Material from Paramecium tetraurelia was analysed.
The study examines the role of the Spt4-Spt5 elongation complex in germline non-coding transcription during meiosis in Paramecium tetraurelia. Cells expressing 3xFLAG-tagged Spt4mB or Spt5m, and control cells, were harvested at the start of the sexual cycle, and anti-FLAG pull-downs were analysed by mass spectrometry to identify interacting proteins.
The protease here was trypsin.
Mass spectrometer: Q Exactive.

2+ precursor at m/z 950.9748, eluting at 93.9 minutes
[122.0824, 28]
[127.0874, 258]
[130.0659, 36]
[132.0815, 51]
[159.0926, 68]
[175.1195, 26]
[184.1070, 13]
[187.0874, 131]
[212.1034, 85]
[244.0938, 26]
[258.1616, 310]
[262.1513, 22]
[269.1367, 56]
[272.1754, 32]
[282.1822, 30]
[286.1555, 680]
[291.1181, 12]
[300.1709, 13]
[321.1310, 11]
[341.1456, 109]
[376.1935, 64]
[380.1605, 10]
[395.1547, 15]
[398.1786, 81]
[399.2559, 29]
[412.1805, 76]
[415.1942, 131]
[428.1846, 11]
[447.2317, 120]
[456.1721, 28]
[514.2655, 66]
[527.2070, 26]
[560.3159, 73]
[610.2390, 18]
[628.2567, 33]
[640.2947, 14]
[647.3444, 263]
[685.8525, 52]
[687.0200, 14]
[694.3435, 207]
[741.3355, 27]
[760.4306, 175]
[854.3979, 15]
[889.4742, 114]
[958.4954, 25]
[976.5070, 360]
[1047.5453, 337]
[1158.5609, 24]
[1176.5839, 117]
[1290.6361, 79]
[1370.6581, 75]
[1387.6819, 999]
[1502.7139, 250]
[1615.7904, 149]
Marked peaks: [(175.1195, "y1 +R"), (262.1513, "y2 +S"), (376.1935, "y3 +N"), (447.2317, "y4 +A"), (560.3159, "y5 +L"), (647.3444, "y6 +S"), (760.4306, "y7 +I"), (889.4742, "y8 +E"), (976.5070, "y9 +S"), (1047.5453, "y10 +A"), (1176.5839, "y11 +E"), (1290.6361, "y12 +N"), (1387.6819, "y13 +P"), (694.3435, "y13(2+)"), (1502.7139, "y14 +D"), (1615.7904, "y15 +L"), (286.1555, "b2 +VW"), (514.2655, "b4 +LD"), (854.3979, "b7 +PNE"), (958.4954, "y9-18"), (1370.6581, "y13-17"), (258.1616, "a2"), (184.1070, "internal-PN-28"), (212.1034, "internal-PN"), (244.0938, "internal-NE"), (272.1754, "internal-WL-28"), (300.1709, "internal-WL"), (341.1456, "internal-PNE"), (412.1805, "internal-PNEA"), (456.1721, "internal-DPNE"), (628.2567, "internal-PNEASE"), (159.0926, "W immonium")]
Best match: VWLDPNEASEISLANSR
Match confidence: high, 99%
Runners-up: none
Chemical formula: C82H129N23O29; Calculated mass: 1899.9327 Da; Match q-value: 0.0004; Precursor neutral mass: 1899.935 Da; Order not shown by the fragments: V1-W2